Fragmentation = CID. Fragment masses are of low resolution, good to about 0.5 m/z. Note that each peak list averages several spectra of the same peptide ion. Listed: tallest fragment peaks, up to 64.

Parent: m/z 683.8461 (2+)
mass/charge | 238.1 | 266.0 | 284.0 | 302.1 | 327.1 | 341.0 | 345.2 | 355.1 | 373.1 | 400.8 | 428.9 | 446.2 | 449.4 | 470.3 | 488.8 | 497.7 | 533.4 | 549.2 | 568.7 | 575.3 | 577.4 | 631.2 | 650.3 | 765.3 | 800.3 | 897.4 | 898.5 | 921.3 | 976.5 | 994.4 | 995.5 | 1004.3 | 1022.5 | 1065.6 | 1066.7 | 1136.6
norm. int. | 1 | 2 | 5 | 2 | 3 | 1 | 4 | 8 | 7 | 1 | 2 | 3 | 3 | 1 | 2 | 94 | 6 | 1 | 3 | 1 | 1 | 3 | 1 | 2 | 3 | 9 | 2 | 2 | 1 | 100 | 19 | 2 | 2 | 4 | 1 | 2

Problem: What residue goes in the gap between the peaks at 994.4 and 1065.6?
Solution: A residue mass of 71.0, that of alanine (A), matches the observed gap of 71.2.

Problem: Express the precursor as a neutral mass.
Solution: Neutral mass = 2 × (m/z − 1.00728) = 1365.678 Da.

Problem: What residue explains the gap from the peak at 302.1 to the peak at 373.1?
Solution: Observed difference: 71.0. Matching residue: alanine (A). Residue mass: 71.0.

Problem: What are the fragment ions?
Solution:
994.4,y9+
497.7,y9++
995.5,y9+ 13C
897.4,y8+
355.1,b4-H2O+
373.1,b4+
533.4,y10++
284.0,b3-H2O+
1065.6,y10+
327.1,y3-H2O+
446.2,y4+
449.4,y8++
800.3,y7+
568.7,y11++
1022.5,b10+
302.1,b3+
898.5,y8+ 13C
1066.7,y10+ 13C

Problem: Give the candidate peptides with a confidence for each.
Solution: ETAAPPPQETPTK
Confidence: near certain, 99%

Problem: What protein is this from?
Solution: Eukaryotic peptide chain release factor GTP-binding subunit (sup35, O74718), residues 173 to 185.